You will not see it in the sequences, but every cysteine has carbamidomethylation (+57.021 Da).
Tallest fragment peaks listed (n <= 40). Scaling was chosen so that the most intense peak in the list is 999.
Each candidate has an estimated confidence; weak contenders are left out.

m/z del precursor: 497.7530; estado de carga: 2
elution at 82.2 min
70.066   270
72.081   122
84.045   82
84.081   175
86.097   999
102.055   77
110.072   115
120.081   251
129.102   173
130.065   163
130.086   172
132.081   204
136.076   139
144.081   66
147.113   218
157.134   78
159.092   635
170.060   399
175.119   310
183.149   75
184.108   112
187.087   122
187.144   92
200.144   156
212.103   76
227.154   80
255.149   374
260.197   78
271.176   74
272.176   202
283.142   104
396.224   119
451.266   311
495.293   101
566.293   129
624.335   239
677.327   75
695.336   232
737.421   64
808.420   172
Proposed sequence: WLEDYLR
How sure: confident, 99%
Close rivals: -
Modified residues: none | Chemical formula: C47H67N11O13 | Error: -0.5 ppm | Explained intensity: 45% | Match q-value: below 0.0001 | Measured neutral mass: 993.491 Da | Residues whose order the peaks leave open: Y5-L6
Matched peaks: 175.12 y1+ | 451.27 y3+ | 566.29 y4+ | 695.34 y5+ | 808.42 y6+ | 271.18 y2-NH3+ | 677.33 y5-H2O+ | 272.18 a2+ | 84.05 imm(E-H2O) | 86.10 imm(L/I) | 102.06 imm(E) | 136.08 imm(Y) | 159.09 imm(W)

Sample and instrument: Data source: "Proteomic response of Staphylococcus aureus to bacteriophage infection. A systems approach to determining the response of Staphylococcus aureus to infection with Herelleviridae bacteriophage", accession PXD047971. In terms of species, the sample is from Staphylococcus aureus. Proteolysis was carried out with trypsin. Data acquired on Q Exactive HF.